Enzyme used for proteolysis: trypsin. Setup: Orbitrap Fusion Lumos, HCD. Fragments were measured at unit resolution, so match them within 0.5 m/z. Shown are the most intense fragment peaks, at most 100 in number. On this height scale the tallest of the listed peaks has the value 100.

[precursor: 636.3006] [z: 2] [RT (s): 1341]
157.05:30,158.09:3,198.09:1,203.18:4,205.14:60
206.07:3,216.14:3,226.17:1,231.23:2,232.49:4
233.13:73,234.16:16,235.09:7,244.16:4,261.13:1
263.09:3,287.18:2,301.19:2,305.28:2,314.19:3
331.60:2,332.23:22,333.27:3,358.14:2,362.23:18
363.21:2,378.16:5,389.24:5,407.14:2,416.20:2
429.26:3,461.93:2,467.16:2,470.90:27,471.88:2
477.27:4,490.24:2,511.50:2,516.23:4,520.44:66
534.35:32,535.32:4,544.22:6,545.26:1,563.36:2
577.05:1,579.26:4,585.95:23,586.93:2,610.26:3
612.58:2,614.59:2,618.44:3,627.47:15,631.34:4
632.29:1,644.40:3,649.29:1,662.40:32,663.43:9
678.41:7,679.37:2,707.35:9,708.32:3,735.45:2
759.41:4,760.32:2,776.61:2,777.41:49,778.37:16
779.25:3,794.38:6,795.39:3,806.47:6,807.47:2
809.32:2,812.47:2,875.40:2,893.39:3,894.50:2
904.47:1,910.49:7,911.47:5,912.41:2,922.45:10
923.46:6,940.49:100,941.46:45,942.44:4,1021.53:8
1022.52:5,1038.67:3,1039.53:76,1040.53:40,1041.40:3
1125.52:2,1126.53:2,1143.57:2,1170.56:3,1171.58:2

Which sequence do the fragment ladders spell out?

The neutral mass of the precursor (m/z 636.3006, 2+) is 1270.587 Da.

y-ion ladder, read starting at the C-terminus, from H2O plus a proton (19.018):
y2 234.16: +215.14 = a gap consistent with K/Q + S, or N + T
y ion 362.23: +128.07 = a gap consistent with K/Q, or A + G
y ion 534.35: +172.12 = a gap consistent with A + T, or D + G
y ion 662.40: +128.05 = K/Q
y ion 777.41: +115.01 = D
y ion 940.49: +163.08 = Y
y ion 1039.53: +99.04 = V
y ion 1170.56: +131.03 = M
From the end of the y ladder to the whole peptide (MH+): 101.03 = T

b series read N-terminus first; origin at a proton (1.007):
b2 233.13: +232.12 = a gap consistent with C + E, or M + T
b3 332.23: +99.10 = V
b5 610.26: +278.03 = a gap consistent with D + Y, or F + M, or M + M(+15.99)
b7 795.39: +185.13 = a gap consistent with A + N, or G + K/Q
b8 910.49: +115.10 = D
b ion 1125.52: +215.03 = a gap consistent with K/Q + S, or N + T
(MH+ - H2O) less the final b ion: 128.06 = K/Q

Across the two ladders, b 795.39 to the complement of y 534.35: 57.14 = G
Across the two ladders, b 1125.52 to the complement of y 234.16: 87.08 = S

Putting the steps together: TMVYD(K/Q)GD<128.07>S(K/Q). This is not a full sequence.

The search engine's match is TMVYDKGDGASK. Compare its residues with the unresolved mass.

- GA: calculated 128.059, observed 128.07
The peptide's calculated mass is 1270.586 Da.

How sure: 0.99
Assignments: 205.14: a2+, 233.13: b2+, 234.16: y2+, 314.19: b3-H2O+, 332.23: b3+, 362.23: y4+, 363.21: y4+ isotope, 470.90: y9++, 516.23: y6-H2O+, 520.44: y10++, 534.35: y6+, 535.32: y6+ isotope, 585.95: y11++, 610.26: b5+, 627.47: p-H2O++, 644.40: y7-H2O+, 662.40: y7+, 663.43: y7+ isotope, 759.41: y8-H2O+, 777.41: y8+, 795.39: b7+, 893.39: b8-NH3+, 910.49: b8+, 922.45: y9-H2O+, 940.49: y9+, 941.46: y9+ isotope, 1021.53: y10-H2O+ or b10-NH3+, 1039.53: y10+, 1040.53: y10+ isotope, 1125.52: b11+, 1170.56: y11+, 1171.58: y11+ isotope